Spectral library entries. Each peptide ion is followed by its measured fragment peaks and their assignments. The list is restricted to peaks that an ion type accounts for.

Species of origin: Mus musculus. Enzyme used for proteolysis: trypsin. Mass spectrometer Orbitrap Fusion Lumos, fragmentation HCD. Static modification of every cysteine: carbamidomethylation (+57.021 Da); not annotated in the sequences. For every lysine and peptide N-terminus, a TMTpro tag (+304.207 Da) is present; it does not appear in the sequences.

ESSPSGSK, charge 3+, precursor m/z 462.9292
157.0973 / 1418 internal-SP-CO, 167.0816 / 947 internal-SP-H2O, 185.0921 / 1051 internal-SP, 269.6801 / 604 y2 2+, 289.1854 / 534 y3-H2O 2+,
305.2146 / 1526 tag ion, 390.2333 / 606 y5 2+, 406.2623 / 476 a1, 434.2574 / 3555 b1, 451.3203 / 5610 y1,
493.2949 / 734 a2, 503.2791 / 2229 b2-H2O, 521.2896 / 4976 b2, 538.3528 / 2610 y2, 577.3639 / 732 y3-H2O,
580.3263 / 3547 a3, 590.3114 / 5415 b3-H2O, 595.3742 / 4424 y3, 608.3218 / 10000 b3, 664.3961 / 1261 y4-H2O,
682.4062 / 4338 y4, 792.4072 / 380 b5
Posterior probability: 0.99

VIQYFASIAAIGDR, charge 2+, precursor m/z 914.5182
120.0808 / 1021 immonium F, 175.1189 / 6424 y1, 305.2145 / 3523 tag ion, 330.1410 / 1009 y3-NH3, 347.1672 / 893 y3,
376.2878 / 5357 a1, 404.2828 / 10000 b1, 460.2514 / 776 y4, 517.3674 / 3580 b2, 531.2888 / 931 y5,
602.3262 / 1167 y6, 645.4256 / 3199 b3, 802.4427 / 987 y8, 808.4894 / 2209 b4, 873.4797 / 1620 y9,
955.5599 / 857 b5, 1020.5489 / 1843 y10, 1026.5975 / 819 b6, 1183.6105 / 1472 y11, 1294.6522 / 962 y12-NH3,
1311.6705 / 1180 y12, 1424.7562 / 1757 y13
Posterior probability: 0.99